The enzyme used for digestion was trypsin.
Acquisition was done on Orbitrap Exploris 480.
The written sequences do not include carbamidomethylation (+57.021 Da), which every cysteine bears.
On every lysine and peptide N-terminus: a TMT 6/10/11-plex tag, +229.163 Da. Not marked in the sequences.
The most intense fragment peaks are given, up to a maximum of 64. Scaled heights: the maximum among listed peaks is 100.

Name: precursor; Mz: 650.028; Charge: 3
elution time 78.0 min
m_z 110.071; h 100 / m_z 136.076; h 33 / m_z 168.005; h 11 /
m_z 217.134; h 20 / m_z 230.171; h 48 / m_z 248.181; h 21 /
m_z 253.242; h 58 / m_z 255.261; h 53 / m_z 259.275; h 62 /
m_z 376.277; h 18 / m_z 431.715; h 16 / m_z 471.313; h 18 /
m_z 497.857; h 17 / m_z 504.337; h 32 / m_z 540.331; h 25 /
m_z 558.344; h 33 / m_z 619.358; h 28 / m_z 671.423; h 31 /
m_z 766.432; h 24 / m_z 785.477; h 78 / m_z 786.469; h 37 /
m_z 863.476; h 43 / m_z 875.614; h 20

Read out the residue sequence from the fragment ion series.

Precursor m/z 650.028, charge 3+, neutral mass 1947.062 Da.

Take water plus a proton (19.018) as the start and read the y series from the C-terminus:
y1 376.277: +357.259 = K(+229.16)
y2 504.337: +128.060 = Q
y3 619.358: +115.021 = D
y4 766.432: +147.074 = F
y5 863.476: +97.044 = P
From: last y ion; to: whole peptide (MH+); difference: 1084.59 = a gap of unknown composition

b ladder (N-terminus first), start = proton (1.007):
b2 471.313: +470.306 = maybe L/I + Q, after taking off the terminal +229.16; order not shown
b3 558.344: +87.031 = S
b4 671.423: +113.079 = L/I
b5 785.477: +114.054 = N

From b 785.477, y 863.476 and the neutral mass: 300.12 = maybe H + Y, or N + W; order not shown

Sequence with mass gaps: [gap 470.306]SLN[gap 300.12]PFDQK. Read L as L or I.

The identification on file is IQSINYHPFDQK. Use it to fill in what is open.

(tmt)-IQ weighs 470.306, for the gap of 470.306.
YH weighs 300.122, for the gap of 300.12.
Calculated mass 1947.062 Da; observed 1947.062 Da.

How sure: 99%
Identified fragments: 110.071 is immonium H; 136.076 is immonium Y; 230.171 is cleaved tag; 376.277 is y_1; 471.313 is b_2; 504.337 is y_2; 540.331 is b_3-H2O; 558.344 is b_3; 619.358 is y_3; 671.423 is b_4; 766.432 is y_4; 785.477 is b_5; 863.476 is y_5